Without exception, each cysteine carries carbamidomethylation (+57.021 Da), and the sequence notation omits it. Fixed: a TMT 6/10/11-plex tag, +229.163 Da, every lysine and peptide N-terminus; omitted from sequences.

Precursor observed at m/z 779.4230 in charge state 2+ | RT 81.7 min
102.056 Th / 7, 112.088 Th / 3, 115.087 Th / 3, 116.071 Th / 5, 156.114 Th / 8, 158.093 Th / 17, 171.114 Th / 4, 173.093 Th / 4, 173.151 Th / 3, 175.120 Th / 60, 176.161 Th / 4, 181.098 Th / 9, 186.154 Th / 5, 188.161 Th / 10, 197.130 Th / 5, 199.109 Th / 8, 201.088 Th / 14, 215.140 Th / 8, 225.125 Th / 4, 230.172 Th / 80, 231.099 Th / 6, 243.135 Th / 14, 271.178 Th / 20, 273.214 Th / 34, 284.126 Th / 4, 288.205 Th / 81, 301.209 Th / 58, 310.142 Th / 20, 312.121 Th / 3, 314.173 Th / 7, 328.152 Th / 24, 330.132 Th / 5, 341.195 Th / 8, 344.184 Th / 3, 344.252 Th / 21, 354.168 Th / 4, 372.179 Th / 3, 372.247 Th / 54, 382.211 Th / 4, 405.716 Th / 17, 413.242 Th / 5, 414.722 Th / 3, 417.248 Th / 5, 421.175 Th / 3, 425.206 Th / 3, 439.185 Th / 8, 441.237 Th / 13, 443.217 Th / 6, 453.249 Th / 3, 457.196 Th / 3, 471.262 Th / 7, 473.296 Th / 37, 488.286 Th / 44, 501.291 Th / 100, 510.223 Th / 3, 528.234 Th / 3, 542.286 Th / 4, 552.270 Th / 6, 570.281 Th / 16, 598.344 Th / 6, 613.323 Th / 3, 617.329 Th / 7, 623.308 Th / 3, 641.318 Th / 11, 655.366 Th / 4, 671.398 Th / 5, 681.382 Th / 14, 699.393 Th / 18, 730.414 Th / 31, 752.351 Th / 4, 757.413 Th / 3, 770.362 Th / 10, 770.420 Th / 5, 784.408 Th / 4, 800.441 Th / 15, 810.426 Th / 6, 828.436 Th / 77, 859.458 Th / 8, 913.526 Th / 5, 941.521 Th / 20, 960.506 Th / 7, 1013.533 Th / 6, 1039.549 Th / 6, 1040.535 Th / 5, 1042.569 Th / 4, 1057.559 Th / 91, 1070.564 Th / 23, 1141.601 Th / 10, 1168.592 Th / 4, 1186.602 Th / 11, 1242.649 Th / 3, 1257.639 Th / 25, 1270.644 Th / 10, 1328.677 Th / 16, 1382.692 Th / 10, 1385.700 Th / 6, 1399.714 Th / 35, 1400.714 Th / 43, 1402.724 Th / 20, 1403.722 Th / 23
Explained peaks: b3 at 501.291, y9 at 1057.559, y2 at 288.205, intact tag at 230.172, b6 at 828.436, y1 at 175.120, b1 at 301.209, b2 at 372.247, y4 at 488.286, a3 at 473.296, a1 at 273.214, y6 at 730.414, y11 at 1257.639, int EPT at 328.152, b8 at 1070.564, a2 at 344.252, y2-NH3 at 271.178, int EPT-H2O at 310.142, b7 at 941.521, b5 at 699.393, y1-NH3 at 158.093, int PTELE at 570.281, a6 at 800.441, b5-H2O at 681.382, int AE at 201.088, int EL at 243.135, int PTEL at 441.237, int PTELEA at 641.318, y10 at 1186.602, b10 at 1270.644, b9 at 1141.601, int PT-H2O at 181.098, int EL-CO at 215.140, y7 at 859.458, int PT at 199.109, y5 at 617.329, y4-NH3 at 471.262, imm E at 102.056, y8 at 960.506, int LEA at 314.173, b6-H2O at 810.426, b4 at 598.344, int TE at 231.099, int ELEA at 443.217, y9-H2O at 1039.549, y3 at 417.248, int EAE at 330.132, parent-H2O++ at 770.420, a5 at 671.398, y9-NH3 at 1040.535, a7 at 913.526, y10-H2O at 1168.592, int ELE-H2O at 354.168, int PT-CO at 171.114, a8 at 1042.569, int EL-H2O at 225.125, int AE-CO at 173.093, int ELE at 372.179, int EPTE at 457.196, a10 at 1242.649, imm R-NH3 at 112.088, int TEL at 344.184, int EAE-H2O at 312.121
Peptide matches: {"AAEPTELEAELR": 0.99}
Modifications: only the fixed ones; Formula: C64[13C]4H113N16[15N]O24; From protein: Methionine--tRNA ligase (metG, B8FY31); Observed mass: 1556.831 Da

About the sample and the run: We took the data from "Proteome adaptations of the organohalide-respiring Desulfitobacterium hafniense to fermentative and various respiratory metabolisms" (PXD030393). Taxonomy: Desulfitobacterium hafniense DCB-2. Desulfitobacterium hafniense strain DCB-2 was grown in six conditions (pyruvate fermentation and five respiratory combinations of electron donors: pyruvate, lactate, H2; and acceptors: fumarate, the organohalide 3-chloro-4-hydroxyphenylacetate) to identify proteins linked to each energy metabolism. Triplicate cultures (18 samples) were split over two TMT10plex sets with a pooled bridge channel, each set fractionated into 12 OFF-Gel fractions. Recorded for this sample: strain: DCB-2; material: cells; extract: OFF-Gel peptide fraction; fraction: 01. The proteins had been digested by trypsin. MS instrument: Orbitrap Fusion Lumos | fragmentation: HCD.